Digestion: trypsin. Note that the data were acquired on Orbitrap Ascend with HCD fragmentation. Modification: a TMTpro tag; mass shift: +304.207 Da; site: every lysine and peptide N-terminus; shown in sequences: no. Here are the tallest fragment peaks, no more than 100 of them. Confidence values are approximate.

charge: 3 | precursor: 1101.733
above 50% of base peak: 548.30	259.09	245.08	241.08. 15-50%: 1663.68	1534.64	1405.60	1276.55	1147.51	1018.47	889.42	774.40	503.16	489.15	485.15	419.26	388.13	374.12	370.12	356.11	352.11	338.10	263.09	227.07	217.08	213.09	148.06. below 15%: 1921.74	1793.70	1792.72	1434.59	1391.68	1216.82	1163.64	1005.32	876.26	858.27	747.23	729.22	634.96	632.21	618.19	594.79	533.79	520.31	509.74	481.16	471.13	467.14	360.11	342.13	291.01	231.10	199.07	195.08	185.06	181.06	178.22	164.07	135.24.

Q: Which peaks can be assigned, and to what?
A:
148.06  y1
231.10  internal EE-28
241.08  internal EE-18
245.08  y2-18
259.09  internal EE
263.09  y2
342.13  internal PED
360.11  internal DED
370.12  internal EEE-18
374.12  y3-18
388.13  internal EEE
419.26  b1
489.15  y4-18
503.16  internal EDEE
520.31  a2
548.30  b2
618.19  y5-18
747.23  y6-18
774.40  b4
889.42  b5
1005.32  y8-18
1018.47  b6
1147.51  b7
1276.55  b8
1405.60  b9
1534.64  b10
1663.68  b11
1792.72  b12

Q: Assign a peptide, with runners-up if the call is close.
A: NEPEDEEEEEEEEDEDEEEEDEDE (confidence 0.99)

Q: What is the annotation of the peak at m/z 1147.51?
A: The signal at m/z 1147.51 is annotated b7: the first 7 residues (NEPEDEE), charge 1+.